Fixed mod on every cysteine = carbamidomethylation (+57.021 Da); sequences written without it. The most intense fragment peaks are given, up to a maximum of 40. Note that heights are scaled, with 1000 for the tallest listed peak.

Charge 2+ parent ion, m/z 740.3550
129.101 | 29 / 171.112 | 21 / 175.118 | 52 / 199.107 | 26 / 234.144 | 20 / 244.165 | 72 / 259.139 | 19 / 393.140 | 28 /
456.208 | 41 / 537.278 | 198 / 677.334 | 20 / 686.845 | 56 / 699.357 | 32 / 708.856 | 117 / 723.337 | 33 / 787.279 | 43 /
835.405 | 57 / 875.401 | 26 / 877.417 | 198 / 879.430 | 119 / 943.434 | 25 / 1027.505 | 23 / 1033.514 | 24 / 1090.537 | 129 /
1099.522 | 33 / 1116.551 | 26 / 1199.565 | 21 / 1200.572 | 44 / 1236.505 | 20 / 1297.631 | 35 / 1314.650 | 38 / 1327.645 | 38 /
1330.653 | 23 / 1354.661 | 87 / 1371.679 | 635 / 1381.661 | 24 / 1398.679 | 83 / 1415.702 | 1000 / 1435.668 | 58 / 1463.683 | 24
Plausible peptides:
  TPTM[Oxidation]RPQDFNTR - highly likely
Mods: oxidation on M4; Calculated mass: 1478.6936 Da; Precursor error: +1.2 ppm; Explained intensity: 21%; Bond coverage: 5 of 11; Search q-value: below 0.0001; Neutral mass: 1478.695 Da; Order not shown by the fragments: T1-P2, T3-M4, P6-D8, F9-T11
Peak identities: 171.112 = a2, 175.118 = y1, 199.107 = b2, 259.139 = y2-NH3, 537.278 = y4, 877.417 = y7, 879.430 = b8-CH4SO, 943.434 = b8, 1033.514 = y8, 1116.551 = y9-CH4SO, 1314.650 = y11-CH4SO

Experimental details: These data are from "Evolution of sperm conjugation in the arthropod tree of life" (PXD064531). The study traces how sperm conjugation evolved across arthropods and uses comparative proteomics of spermatostyles (sperm conjugate structures) from true bugs to test for molecular convergence with beetles. Spermatostyles pooled from several males were prepared in two replicate samples per species, each split into four gel slices. The sample: organism: Cuerna striata; material: spermatostyles (pooled from several males); extract: SDS-PAGE gel slice, in-gel tryptic digest; fraction: gel slice 4. Proteins were digested with trypsin. Measurements were performed with Orbitrap Fusion Lumos as the instrument.